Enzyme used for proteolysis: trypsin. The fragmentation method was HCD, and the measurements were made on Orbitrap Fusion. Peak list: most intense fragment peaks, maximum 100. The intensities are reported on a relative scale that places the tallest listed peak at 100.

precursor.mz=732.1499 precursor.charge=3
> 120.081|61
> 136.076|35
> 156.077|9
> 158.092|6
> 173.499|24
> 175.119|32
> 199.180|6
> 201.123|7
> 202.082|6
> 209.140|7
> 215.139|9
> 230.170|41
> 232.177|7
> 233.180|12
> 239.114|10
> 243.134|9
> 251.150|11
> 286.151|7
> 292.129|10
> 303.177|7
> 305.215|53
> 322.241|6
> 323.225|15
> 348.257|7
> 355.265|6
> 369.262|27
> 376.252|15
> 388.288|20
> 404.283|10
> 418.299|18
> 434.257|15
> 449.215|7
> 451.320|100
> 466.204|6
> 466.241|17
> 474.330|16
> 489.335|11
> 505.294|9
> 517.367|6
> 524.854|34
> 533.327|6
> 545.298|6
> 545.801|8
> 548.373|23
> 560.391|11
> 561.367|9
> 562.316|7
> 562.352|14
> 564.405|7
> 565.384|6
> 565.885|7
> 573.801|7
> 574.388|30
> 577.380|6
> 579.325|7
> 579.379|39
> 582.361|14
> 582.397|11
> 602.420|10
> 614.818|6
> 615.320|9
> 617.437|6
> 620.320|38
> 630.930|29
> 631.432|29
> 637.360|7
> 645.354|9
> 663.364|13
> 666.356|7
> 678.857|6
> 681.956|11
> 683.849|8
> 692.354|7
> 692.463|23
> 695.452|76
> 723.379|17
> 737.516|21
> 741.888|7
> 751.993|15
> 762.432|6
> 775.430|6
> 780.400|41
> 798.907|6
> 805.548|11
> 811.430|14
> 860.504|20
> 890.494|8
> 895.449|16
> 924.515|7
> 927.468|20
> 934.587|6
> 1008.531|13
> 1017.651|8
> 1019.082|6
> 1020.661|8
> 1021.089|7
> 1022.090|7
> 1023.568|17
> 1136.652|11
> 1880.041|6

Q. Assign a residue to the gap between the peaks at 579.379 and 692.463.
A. Measured gap 113.084 versus residue mass 113.084: a match to leucine or isoleucine (L/I).

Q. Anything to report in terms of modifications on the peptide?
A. Yes. What should be reported: a TMTpro tag on the N-terminus, a TMTpro tag on K1 and a TMTpro tag on K11.

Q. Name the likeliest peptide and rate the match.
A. [+304.2071]-K[+304.2071]PITVLEILQK[+304.2071], confident, 99%

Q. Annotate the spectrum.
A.
305.215  tag ion
369.262  b1^2
451.320  y1
474.330  b3^2
524.854  b4^2
561.367  y2-H2O
562.352  y2-NH3
565.384  b5-H2O^2
565.885  b5-H2O^2+i
574.388  b5^2
579.379  y2
630.930  b6^2
631.432  b6^2+i
692.463  y3
695.452  b7^2
737.516  b1
751.993  b8^2
805.548  y4
934.587  y5
Probably co-isolated: [+304.2071]-AIIEEYLHLNDMK[+304.2071] (3+, m/z 733.08): b2 489.335, y2 582.361, b3 602.420, y4 811.430, b5 860.504, y5 924.515, b6 1023.568, b7 1136.652